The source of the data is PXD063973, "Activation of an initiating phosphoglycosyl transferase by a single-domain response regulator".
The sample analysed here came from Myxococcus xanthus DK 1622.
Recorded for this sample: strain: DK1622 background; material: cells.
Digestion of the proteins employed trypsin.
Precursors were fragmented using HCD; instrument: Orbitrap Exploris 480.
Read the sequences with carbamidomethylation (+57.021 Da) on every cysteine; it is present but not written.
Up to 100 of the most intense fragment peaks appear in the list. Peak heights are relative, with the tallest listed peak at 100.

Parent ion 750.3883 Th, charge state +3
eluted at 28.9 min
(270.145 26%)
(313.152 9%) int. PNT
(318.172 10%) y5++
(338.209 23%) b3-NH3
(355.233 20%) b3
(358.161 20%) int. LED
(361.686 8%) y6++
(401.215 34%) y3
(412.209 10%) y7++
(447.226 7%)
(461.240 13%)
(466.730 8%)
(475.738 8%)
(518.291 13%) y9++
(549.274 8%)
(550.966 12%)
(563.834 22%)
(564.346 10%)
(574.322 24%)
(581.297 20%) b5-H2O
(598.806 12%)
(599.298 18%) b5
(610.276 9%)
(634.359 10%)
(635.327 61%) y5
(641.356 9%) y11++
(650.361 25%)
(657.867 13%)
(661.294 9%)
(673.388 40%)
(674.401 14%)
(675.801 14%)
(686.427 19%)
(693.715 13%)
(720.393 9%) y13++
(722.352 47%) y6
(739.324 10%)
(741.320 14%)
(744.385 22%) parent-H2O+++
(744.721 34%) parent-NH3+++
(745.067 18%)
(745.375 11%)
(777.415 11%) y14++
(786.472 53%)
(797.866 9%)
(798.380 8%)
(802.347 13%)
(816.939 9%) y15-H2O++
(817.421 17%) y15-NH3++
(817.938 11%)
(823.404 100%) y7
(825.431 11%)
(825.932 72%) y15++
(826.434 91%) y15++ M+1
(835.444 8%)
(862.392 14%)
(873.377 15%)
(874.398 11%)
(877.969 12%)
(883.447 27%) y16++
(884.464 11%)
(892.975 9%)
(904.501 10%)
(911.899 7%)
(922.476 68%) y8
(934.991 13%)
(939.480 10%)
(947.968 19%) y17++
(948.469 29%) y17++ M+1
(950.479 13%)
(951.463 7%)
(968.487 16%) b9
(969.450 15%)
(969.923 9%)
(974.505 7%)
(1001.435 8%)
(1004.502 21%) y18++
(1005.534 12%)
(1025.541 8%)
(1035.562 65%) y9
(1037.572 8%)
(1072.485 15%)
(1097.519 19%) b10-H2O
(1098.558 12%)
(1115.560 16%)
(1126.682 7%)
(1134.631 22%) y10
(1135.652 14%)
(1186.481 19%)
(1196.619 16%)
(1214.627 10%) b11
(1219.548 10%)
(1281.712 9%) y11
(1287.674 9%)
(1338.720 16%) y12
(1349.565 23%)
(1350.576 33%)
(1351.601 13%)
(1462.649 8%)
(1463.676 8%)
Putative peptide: QLLEDPNTGFVLVTSPHPER
Reliability: 0.99
Competing matches: none
Mods: none | Residues whose order the peaks leave open: Q1-L2, P16-H17, P18-R20